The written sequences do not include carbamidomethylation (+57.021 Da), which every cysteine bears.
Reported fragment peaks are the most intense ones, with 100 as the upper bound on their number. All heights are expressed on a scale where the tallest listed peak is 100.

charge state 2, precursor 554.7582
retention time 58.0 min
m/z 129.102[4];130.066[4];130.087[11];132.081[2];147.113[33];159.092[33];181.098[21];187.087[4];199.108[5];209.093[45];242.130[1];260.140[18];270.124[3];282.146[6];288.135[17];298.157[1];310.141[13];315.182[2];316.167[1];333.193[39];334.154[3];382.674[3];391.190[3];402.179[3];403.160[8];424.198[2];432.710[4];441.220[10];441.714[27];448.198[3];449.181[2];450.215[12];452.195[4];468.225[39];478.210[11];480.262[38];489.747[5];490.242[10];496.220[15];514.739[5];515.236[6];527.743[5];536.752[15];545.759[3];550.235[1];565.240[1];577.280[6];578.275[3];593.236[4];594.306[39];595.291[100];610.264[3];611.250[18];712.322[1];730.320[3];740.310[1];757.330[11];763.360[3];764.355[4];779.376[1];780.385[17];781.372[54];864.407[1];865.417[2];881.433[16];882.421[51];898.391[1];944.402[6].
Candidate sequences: {"EPTWN[+0.9840]FWK": "near certain, 99%"}
Theoretical neutral mass: 1107.5025 Da
Observed mass: 1107.502 Da
Order taken from the database: none
Labelled peaks: 595.29: y4, 781.37: y5, 882.42: y6, 209.09: b2-H2O, 333.19: y2, 480.26: y3, 147.11: y1, 159.09: Imm-W, 441.71: y6++, 611.25: b5-H2O, 260.14: int. TW-CO, 288.14: int. TW, 496.22: b4-H2O, 310.14: b3-H2O, 130.09: y1-NH3, 490.24: y7++, 577.28: y4-H2O, 944.40: b7-H2O, 199.11: a2, 129.10: y1-H2O, 432.71: y6-H2O++, 545.76: parent-H2O++, 334.15: int. FW, 391.19: y5++, 270.12: int. TW-H2O, 382.67: y5-NH3++, 449.18: int. WN[+0.9840]F, 315.18: y2-H2O, 316.17: y2-NH3, 864.41: y6-H2O, 550.24: int. TWN[+0.9840]F

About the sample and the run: Sample: Homo sapiens. The digest was prepared with trypsin. Fragmentation used: HCD.